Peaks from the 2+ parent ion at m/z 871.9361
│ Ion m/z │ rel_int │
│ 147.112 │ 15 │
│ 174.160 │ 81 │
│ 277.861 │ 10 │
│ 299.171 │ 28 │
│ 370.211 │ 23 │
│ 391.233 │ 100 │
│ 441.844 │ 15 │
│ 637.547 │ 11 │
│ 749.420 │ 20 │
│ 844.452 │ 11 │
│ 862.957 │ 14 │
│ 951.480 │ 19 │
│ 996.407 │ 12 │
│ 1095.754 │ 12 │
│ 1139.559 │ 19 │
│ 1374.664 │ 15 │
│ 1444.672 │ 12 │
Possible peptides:
1) GLQAFSTSSN[Deamidated]TGTVPFK 0.90
Modifications: deamidation on N10
Formula: C77H119N19O27
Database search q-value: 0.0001
Species: Caenorhabditis elegans
What each peak is:
147.112  y1
299.171  b3
370.211  b4
391.233  y3
749.420  y7
951.480  y9
1139.559  y11

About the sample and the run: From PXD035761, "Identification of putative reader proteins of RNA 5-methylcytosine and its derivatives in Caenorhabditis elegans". Sample origin: Caenorhabditis elegans. Digest: trypsin. Spectrometer: Q Exactive. Charge deconvolution was applied to those fragments whose charge was readable.